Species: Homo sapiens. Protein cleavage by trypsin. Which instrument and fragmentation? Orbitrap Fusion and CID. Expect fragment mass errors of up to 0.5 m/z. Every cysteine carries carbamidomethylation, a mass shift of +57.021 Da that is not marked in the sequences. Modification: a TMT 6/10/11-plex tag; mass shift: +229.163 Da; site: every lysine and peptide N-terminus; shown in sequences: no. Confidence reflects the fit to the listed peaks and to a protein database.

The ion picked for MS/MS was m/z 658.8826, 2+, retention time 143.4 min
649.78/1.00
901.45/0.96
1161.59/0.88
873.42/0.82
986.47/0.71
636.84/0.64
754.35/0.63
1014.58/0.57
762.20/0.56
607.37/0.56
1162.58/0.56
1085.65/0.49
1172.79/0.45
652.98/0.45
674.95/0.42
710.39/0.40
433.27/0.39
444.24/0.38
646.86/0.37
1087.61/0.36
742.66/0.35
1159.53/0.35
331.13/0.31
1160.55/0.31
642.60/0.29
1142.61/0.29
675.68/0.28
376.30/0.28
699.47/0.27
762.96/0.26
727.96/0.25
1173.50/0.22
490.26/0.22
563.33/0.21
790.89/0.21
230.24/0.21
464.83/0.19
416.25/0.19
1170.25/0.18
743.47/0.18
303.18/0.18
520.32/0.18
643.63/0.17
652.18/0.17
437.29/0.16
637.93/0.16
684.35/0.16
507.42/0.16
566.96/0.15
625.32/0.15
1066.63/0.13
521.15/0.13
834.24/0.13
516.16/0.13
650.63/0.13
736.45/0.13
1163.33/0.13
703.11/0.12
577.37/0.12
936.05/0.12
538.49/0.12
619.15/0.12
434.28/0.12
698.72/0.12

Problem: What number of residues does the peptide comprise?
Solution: The peptide has 9 residues.

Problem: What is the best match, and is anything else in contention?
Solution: TLYFFIAGR 99%

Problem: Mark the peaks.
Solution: 563.33 y5, 710.39 y6, 873.42 y7, 437.29 y7(2+), 986.47 y8, 331.13 b1, 444.24 b2, 607.37 b3, 754.35 b4, 901.45 b5, 1014.58 b6, 1085.65 b7, 1142.61 b8, 736.45 b4-18, 303.18 y3 or a1, 416.25 y4 or a2, 649.78 prec-18(2+)

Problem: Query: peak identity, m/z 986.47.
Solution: m/z 986.47 is labelled y8, which refers to the last 8 residues (LYFFIAGR), charge 1+.

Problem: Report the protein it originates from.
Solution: Glycogen [starch] synthase, muscle (GYS1, P13807), residues 323 to 331.

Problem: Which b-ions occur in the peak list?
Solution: b1, b2, b3, b4, b5, b6, b7 and b8.